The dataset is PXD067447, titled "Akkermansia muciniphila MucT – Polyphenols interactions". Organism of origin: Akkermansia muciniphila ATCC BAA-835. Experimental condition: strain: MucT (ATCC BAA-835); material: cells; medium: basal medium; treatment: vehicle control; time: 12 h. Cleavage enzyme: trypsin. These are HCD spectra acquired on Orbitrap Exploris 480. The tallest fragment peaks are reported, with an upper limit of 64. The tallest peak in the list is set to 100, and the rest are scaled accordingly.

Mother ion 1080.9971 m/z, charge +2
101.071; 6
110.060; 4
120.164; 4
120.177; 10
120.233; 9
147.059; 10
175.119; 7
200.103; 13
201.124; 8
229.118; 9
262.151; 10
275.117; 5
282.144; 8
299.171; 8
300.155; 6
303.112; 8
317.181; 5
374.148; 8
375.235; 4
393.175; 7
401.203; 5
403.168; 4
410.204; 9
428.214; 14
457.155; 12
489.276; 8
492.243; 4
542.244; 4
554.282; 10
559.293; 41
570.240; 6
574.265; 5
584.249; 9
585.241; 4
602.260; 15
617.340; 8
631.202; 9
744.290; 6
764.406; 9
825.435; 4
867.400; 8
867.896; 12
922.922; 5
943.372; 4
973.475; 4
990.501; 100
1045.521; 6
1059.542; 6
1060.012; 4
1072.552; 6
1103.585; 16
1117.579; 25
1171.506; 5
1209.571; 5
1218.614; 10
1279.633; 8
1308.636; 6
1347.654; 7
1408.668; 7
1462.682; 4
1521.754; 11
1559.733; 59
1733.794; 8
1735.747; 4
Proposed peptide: EVAQC(pam)PDEDIPEFQNISR (0.90)
Mods: propionamide on C5; Monoisotopic mass: 2159.9793 Da; Bonds covered: 15 of 17; Protein: UTP--glucose-1-phosphate uridylyltransferase (Amuc_1741, B2UMK3); Measured neutral mass: 2159.980 Da; Residues whose order the peaks leave open: E1-V2, P11-E12
Peak annotations:
990.501,y8
1559.733,y13
1103.585,y9
602.260,b5
428.214,b4
200.103,internal AQ
457.155,internal PDED
867.896,y14²⁺ 13C
1218.614,y10
262.151,y2
764.406,y6
410.204,b4-H2O
584.249,b5-H2O
229.118,b2
282.144,b3-H2O
489.276,y4
299.171,internal VAQ
867.400,y14²⁺
1733.794,y14
617.340,y5
374.148,internal AQC(pam)
303.112,internal QC(pam)
201.124,a2
1347.654,y11
175.119,y1
570.240,internal PDEDI
300.155,b3
101.071,Imm-Q
574.265,a5
275.117,internal QC(pam)-CO
1462.682,y12
973.475,y8-NH3
375.235,y3